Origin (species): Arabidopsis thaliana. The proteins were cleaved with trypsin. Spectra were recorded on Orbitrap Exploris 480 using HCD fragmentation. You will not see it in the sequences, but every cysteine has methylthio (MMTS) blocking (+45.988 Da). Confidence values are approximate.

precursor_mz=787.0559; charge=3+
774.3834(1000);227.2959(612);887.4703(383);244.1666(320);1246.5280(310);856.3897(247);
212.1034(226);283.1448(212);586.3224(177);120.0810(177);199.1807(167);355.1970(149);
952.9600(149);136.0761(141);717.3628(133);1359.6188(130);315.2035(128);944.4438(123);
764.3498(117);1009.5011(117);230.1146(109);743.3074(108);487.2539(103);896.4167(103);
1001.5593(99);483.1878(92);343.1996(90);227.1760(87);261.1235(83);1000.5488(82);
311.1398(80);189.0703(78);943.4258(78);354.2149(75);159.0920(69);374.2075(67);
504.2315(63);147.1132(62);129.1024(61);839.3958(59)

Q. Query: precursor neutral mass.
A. It is 2358.146 Da, since (m/z − 1.00728) × 3 gives that value.

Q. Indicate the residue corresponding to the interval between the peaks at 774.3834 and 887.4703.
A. A residue mass of 113.0841, that of leucine or isoleucine (L/I), matches the observed gap of 113.0869.

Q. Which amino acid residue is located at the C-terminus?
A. Lysine (K)

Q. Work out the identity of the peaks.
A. 147.11 (y1 +K); 244.17 (y2 +P); 487.25 (y4 +DQ); 586.32 (y5 +V); 717.36 (y6 +M); 774.38 (y7 +G); 887.47 (y8 +L); 1000.55 (y9 +L); 311.14 (b2 +FY); 483.19 (b4 +GD); 743.31 (b6 +PY); 856.39 (b7 +L); 943.43 (b8 +S); 1246.53 (b11 +TSD); 1359.62 (b12 +I); 129.10 (y1-H2O); 354.21 (y3-H2O); 355.20 (y3-NH3); 283.14 (a2); 189.07 (internal GM); 199.18 (internal IL-CO); 227.18 (internal IL); 261.12 (internal PY); 374.21 (internal PYL); 120.08 (imm. F); 136.08 (imm. Y); 1001.56 (y9 iso1)

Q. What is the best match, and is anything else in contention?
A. FYGDPYLSTSDILLGMVDQPK - confident

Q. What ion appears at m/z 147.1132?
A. The peak at m/z 147.1132 comes from y1, that is, the last residue (K), charge 1+.

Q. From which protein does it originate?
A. (thale cress) hypothetical protein (AXX17_At3g36430, A0A178VFN0), residues 448 to 468 (not unique: other genes encoding it, 1).

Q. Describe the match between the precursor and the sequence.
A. The error is +0.2 ppm relative to the theoretical m/z of 787.0557.